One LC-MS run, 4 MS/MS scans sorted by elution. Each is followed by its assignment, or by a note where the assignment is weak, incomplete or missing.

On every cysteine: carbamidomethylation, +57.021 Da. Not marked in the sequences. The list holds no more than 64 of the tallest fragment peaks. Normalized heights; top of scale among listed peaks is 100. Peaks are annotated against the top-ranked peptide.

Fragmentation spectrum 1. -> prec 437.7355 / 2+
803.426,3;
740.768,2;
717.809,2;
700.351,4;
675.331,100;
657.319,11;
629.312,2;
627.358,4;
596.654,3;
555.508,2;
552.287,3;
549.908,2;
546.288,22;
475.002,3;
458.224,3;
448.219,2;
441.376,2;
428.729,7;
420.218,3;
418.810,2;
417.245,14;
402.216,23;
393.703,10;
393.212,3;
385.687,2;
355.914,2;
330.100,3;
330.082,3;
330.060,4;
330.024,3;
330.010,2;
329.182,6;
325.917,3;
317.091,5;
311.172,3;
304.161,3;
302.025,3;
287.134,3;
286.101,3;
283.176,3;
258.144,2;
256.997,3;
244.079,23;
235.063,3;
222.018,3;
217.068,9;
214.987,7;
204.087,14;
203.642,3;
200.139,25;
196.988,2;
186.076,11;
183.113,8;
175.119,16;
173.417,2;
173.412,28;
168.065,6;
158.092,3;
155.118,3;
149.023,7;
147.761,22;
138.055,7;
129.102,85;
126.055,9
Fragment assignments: {"675.331": "y5", "200.139": "b2", "402.216": "y6(2+)", "546.288": "y4", "175.119": "y1", "417.245": "y3", "657.319": "y5-H2O", "393.703": "y6-NH3(2+)", "183.113": "b2-NH3", "428.729": "precursor-H2O(2+)", "329.182": "b3", "700.351": "b6", "287.134": "y2-NH3", "304.161": "y2", "158.092": "y1-NH3", "311.172": "b3-H2O", "393.212": "y6-H2O(2+)", "458.224": "b4", "803.426": "y6", "258.144": "int(KE)"}
Best candidate: AKEELER - 0.99
Monoisotopic mass: 873.4556 Da | Precursor error: +1.0 ppm | Explained intensity: 46% | Bonds covered: 6 of 6 | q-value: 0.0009 | Observed mass: 873.456 Da

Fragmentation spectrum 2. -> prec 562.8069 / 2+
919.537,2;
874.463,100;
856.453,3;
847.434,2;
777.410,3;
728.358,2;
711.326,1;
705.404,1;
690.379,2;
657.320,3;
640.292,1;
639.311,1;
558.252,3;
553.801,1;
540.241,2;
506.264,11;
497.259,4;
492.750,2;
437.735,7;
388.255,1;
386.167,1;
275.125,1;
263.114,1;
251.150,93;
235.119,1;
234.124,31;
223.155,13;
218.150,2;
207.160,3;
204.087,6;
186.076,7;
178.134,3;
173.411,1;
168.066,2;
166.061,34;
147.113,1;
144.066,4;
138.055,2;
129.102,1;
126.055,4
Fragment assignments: {"874.463": "y9", "251.150": "b2", "223.155": "a2", "506.264": "y10(2+)", "437.735": "y9(2+)", "497.259": "y10-H2O(2+)", "777.410": "y8", "558.252": "int(PSSNTA)", "856.453": "y9-H2O", "218.150": "y2", "690.379": "y7", "235.119": "int(HP)", "553.801": "precursor-H2O(2+)", "388.255": "y4", "386.167": "int(PSSN)", "129.102": "y1-H2O", "147.113": "y1"}
Best candidate: IHPSSNTAVAK - 0.99
Monoisotopic mass: 1123.5986 Da | Precursor error: +0.6 ppm | Explained intensity: 68% | Bonds covered: 7 of 10 | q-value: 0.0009 | Source protein: Mucin-16 (MUC16, Q8WXI7) | Observed mass: 1123.599 Da

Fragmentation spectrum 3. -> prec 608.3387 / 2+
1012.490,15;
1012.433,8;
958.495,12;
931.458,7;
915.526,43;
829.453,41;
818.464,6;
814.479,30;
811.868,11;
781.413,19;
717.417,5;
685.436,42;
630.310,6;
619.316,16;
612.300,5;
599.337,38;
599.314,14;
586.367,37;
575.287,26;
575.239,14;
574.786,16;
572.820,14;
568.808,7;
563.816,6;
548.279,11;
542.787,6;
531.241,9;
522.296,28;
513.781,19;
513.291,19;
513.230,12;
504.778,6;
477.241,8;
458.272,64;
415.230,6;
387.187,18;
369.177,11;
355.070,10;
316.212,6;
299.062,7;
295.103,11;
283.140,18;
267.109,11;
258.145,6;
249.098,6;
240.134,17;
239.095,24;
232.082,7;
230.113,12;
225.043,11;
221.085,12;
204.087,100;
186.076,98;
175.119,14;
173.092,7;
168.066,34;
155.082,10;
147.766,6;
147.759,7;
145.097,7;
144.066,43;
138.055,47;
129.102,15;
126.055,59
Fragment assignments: {"458.272": "y4", "915.526": "y8", "685.436": "y6", "599.337": "precursor-H2O(2+)", "586.367": "y5", "814.479": "y7", "522.296": "y9(2+)", "513.291": "y9-H2O(2+)", "513.781": "y9-NH3(2+)", "283.140": "b3-H2O", "175.119": "y1", "572.820": "y10(2+)", "513.230": "b5-H2O", "155.082": "b2-H2O", "531.241": "b5", "145.097": "a2", "173.092": "b2", "630.310": "b6", "563.816": "y10-H2O(2+)", "612.300": "b6-H2O"}
Best candidate: ATQTEVKPSVR - 0.99
Monoisotopic mass: 1214.6619 Da | Precursor error: +0.8 ppm | Explained intensity: 34% | Bonds covered: 8 of 10 | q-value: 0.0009 | Source protein: Endothelial lipase (LIPG, Q9Y5X9) | Observed mass: 1214.663 Da

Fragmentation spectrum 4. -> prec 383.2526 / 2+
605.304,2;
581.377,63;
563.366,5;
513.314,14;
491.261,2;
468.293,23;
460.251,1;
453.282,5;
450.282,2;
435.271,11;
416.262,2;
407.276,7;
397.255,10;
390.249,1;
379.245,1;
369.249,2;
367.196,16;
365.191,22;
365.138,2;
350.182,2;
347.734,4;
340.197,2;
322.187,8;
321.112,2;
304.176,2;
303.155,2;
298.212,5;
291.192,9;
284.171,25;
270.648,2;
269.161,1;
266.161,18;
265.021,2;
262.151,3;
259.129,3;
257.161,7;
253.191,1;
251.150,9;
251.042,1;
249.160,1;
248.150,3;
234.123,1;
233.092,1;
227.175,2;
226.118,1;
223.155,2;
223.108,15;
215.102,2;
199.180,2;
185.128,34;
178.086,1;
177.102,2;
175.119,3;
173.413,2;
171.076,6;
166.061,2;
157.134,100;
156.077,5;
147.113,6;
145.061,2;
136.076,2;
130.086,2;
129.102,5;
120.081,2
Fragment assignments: {"157.134": "a2", "581.377": "y5", "185.128": "b2", "284.171": "y2", "468.293": "y4", "266.161": "y2-H2O", "435.271": "int(LLAH)", "291.192": "y5(2+)", "322.187": "int(LAH)", "147.113": "y1", "129.102": "y1-H2O", "298.212": "b3", "347.734": "y6(2+)", "199.180": "int(LL-CO)", "450.282": "y4-H2O", "130.086": "y1-NH3", "227.175": "int(LL)"}
Best candidate: ALLLAHK - 0.65
Observed mass: 764.491 Da

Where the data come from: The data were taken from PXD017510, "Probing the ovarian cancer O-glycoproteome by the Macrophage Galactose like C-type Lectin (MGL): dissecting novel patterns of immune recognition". Derived from Homo sapiens. Cell lysate or neuraminidase-treated conditioned medium digested with trypsin, C18 cleanup, neuraminidase, VVA lectin weak affinity chromatography enrichment of Tn glycopeptides, StageTip desalting; nanoLC Orbitrap Fusion with top-5 HCD and ETD fragmentation. The sample: strain: OVCAR-3; material: total cell lysate; genotype: COSMC knockout (SimpleCell); medium: RPMI 1640 with 10% fetal calf serum; health: ovarian cancer; extract: VVA lectin weak affinity chromatography Tn-glycopeptide enrichment. Proteolytic enzyme: trypsin. The fragmentation method was HCD, and the measurements were made on Orbitrap Fusion.